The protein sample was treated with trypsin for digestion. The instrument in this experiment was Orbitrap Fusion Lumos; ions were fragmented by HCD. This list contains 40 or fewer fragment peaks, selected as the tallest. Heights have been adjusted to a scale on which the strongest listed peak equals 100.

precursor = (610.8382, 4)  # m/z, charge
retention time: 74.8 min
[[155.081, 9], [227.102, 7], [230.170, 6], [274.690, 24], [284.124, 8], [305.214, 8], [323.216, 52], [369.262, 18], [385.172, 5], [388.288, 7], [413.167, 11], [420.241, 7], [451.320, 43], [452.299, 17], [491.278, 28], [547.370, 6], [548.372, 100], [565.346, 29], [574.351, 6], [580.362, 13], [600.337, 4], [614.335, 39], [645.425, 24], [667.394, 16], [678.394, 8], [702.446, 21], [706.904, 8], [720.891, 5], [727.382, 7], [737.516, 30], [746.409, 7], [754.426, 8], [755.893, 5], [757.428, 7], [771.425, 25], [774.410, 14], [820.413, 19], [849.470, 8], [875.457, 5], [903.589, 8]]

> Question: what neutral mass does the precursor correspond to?
Applying (m/z − 1.00728) × 4 yields 2439.324 Da.

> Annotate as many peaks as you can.
451.32 [y1 +K(tmtpro)]; 548.37 [y2 +P]; 274.69 [y2++]; 645.43 [y3 +P]; 323.22 [y3++]; 702.45 [y4 +G]; 737.52 [b1 +(tmtpro)-K(tmtpro)]; 369.26 [b1++]; 614.34 [b5++]; 727.38 [b7++ +PE]; 755.89 [b8++ +G]; 820.41 [b9++ +E]; 903.59 [b3-H3PO4]; 452.30 [b3-H3PO4++]; 565.35 [b5-H3PO4++]; 678.39 [b7-H3PO4++]; 706.90 [b8-H3PO4++]; 771.43 [b9-H3PO4++]; 849.47 [b11-H3PO4++]; 155.08 [GP internal]; 227.10 [PE internal]; 284.12 [PEG internal]; 413.17 [EPEG internal]; 305.21 [intact tag]

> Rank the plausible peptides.
(tmtpro)-K(tmtpro)PS(ph)PEPEGEVGPPK(tmtpro) (very high, 99%)
Likely interfering peptide: (tmtpro)-DAPWTSNSSEK(tmtpro) (3+, m/z 610.65): 491.28 [b2]; 580.36 [y2]; 667.39 [y3]; 754.43 [y4]; 774.41 [b4]; 875.46 [b5]